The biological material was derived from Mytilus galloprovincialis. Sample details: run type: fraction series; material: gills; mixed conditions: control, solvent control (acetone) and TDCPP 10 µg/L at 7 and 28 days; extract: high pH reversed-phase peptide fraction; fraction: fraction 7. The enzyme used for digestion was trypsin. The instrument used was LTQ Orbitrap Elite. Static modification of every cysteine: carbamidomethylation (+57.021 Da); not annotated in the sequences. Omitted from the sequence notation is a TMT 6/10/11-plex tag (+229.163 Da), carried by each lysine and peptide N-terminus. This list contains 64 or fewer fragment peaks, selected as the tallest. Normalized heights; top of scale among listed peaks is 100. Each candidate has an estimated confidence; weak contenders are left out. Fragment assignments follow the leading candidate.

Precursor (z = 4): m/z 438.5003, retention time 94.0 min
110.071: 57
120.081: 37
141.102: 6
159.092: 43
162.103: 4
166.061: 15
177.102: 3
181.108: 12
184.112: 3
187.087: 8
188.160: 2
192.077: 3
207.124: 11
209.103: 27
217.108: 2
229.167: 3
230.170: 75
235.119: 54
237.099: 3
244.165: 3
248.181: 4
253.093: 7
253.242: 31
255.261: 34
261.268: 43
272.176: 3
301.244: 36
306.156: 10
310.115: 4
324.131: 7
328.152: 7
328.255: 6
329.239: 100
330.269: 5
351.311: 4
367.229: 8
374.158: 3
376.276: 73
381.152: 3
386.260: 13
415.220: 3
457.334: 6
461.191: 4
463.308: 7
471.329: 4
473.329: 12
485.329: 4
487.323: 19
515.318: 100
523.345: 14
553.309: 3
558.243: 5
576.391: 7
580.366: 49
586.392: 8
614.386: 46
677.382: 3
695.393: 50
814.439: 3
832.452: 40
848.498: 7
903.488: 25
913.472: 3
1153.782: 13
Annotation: immonium H (110.071), immonium F (120.081), immonium W (159.092), int HA-CO (181.108), int PH-CO (207.124), int HA (209.103), cleaved tag (230.170), int PH (235.119), int HD (253.093), a1 (301.244), int PHA (306.156), int HDG (310.115), int AHD (324.131), b1 (329.239), y1 (376.276), int AHDG (381.152), int HAHD (461.191), a2 (487.323), b2 (515.318), y2 (523.345), int PHAHD (558.243), y3 (580.366), a3 (586.392), b3 (614.386), y4-H2O (677.382), y4 (695.393), y5-H2O (814.439), y5 (832.452), b5 (848.498), y6 (903.488)
Assignment: VWVPHAHDGFK
Probability correct: 99%
Could also be: nothing close
Mods: only the fixed ones
Monoisotopic mass: 1749.9721 Da
Backbone bonds with an ion: 9 of 10
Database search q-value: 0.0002
From protein: Myosin VI (MGAL_10B023042, A0A8B6H0Z6)
Protein's organism: Mytilus galloprovincialis
Neutral mass: 1749.972 Da
Residues whose order the peaks leave open: P4-H5